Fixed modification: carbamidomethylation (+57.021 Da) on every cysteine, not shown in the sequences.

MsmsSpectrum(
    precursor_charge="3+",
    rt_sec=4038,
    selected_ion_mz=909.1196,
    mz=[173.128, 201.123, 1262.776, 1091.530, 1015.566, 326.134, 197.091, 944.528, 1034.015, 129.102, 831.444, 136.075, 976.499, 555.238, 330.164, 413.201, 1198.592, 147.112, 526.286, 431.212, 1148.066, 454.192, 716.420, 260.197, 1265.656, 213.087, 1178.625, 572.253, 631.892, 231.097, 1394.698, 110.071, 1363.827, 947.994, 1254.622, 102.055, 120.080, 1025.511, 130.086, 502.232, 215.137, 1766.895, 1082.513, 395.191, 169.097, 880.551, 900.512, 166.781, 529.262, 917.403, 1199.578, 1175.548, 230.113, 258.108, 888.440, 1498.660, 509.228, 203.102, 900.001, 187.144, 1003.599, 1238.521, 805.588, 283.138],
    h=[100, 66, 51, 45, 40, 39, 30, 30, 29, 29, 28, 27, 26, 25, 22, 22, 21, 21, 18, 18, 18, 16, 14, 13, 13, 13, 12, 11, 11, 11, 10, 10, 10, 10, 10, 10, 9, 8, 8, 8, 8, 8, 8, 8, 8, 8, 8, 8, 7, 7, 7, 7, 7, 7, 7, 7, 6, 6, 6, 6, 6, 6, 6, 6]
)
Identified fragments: 147.11 = y1, 260.20 = y2, 716.42 = y6, 831.44 = y7, 944.53 = y8, 1015.57 = y9, 1178.63 = y10, 1265.66 = y11, 1394.70 = y12, 1766.90 = y15, 947.99 = y16++, 976.50 = y17++, 1034.02 = y18++, 1091.53 = y19++, 1148.07 = y20++, 1198.59 = y21++, 201.12 = b2, 330.16 = b3, 431.21 = b4, 129.10 = y1-H2O, 130.09 = y1-NH3, 1025.51 = y18-NH3++, 1082.51 = y19-H2O++, 413.20 = b4-H2O, 526.29 = b5-H2O, 173.13 = a2, 187.14 = internal TL-CO, 203.10 = internal ET-CO, 213.09 = internal ET-H2O, 215.14 = internal TL, 230.11 = internal QE-CO, 231.10 = internal ET, 258.11 = internal QE, 502.23 = internal PFQE, 102.06 = Imm-E, 120.08 = Imm-F, 136.08 = Imm-Y
Leading candidate: SLETLDN[Deamidated]GKPFQESYALDLDEVIK
Reliability: 99%
Modified residues: deamidation on N7
Molecular formula: C121H189N27O44
Mass error: -0.4 ppm
Protein's organism: Homo sapiens

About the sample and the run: This one is from Homo sapiens. Sample conditions: clinical group: histologically normal; time: adult; material: kidney; extract: SDS-PAGE gel protein fractionation; method: gel fractionation, LTQ Orbitrap Velos; fraction: 21. Precursors were fragmented using HCD.